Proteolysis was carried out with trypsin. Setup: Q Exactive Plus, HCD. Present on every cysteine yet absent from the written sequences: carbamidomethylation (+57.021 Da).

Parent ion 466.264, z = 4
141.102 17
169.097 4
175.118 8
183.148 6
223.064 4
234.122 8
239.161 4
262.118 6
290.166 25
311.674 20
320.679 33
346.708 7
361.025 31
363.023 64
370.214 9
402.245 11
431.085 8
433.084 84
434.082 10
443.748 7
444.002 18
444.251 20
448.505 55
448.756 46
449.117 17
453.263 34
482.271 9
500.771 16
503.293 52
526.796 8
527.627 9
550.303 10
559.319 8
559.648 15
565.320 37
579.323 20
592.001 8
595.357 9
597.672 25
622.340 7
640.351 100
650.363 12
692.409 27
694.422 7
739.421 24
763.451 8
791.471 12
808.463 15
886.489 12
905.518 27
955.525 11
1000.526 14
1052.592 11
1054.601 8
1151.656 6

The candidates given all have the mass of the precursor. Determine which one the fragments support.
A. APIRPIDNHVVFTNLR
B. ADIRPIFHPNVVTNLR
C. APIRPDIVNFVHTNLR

Candidate C. Match counts for b and y ions: 10 for A, 4 for B and 18 for C.

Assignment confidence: secure
Assigned peaks: a2 (141.102), b2 (169.097), y1 (175.118), int(NF-CO) (234.122), int(NF) (262.118), y5-H2O^2 (311.674), y5^2 (320.679), y6^2 (370.214), y3 (402.245), y7^2 (443.748), y15^4 (448.505), y15^4 iso1 (448.756), int(IRPD) (482.271), y8^2 (500.771), y4 (503.293), y13^3 (527.627), y9^2 (550.303), y14^3 (565.320), int(PIRPD) (579.323), y15^3 (597.672), y5-H2O (622.340), y5 (640.351), b6 (650.363), int(PIRPDI) (692.409), y6 (739.421), b7 (763.451), y7 (886.489), y8 (1000.526)